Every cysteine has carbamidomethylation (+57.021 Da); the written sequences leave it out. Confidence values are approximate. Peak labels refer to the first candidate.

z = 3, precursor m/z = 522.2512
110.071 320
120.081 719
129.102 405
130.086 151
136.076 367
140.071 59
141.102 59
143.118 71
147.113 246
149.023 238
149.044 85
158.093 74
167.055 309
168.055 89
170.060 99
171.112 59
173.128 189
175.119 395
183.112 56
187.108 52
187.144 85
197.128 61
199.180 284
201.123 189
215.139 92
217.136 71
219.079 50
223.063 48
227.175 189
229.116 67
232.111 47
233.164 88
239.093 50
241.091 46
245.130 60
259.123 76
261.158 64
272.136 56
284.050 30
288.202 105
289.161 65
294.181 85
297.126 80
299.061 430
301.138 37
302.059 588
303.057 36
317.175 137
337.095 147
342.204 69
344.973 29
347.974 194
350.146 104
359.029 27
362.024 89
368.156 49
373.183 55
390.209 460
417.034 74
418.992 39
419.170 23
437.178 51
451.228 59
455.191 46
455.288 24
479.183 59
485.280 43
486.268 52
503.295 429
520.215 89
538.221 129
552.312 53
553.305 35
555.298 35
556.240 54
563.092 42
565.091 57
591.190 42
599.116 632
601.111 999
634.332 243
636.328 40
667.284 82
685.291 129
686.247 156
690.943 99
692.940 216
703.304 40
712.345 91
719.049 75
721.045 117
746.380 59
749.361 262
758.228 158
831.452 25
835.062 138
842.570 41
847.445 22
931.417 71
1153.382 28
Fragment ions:
* 110.071 = H immonium
* 120.081 = F immonium
* 158.093 = y1-NH3+
* 175.119 = y1+
* 272.136 = y2-NH3+
* 289.161 = y2+
* 350.146 = b3-H2O+
* 368.156 = b3+
* 373.183 = y3-NH3+
* 390.209 = y3+
* 437.178 = b4-H2O+
* 455.191 = b4+
* 485.280 = y4-H2O+
* 486.268 = y4-NH3+
* 503.295 = y4+
* 538.221 = b5-H2O+
* 556.240 = b5+
* 634.332 = y5+
* 685.291 = b6-H2O+
* 703.304 = b6+
* 749.361 = y6+
* 931.417 = b8+
Call: ETHSTFLDMLTNR, high
Precursor error: -2.2 ppm
Neutral mass: 1563.732 Da

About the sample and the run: The sample was taken from Schistosoma mansoni. Sample details: material: male posterior third (back end); time: adult, 45 days after mouse infection; sex: male. The digest was prepared with trypsin.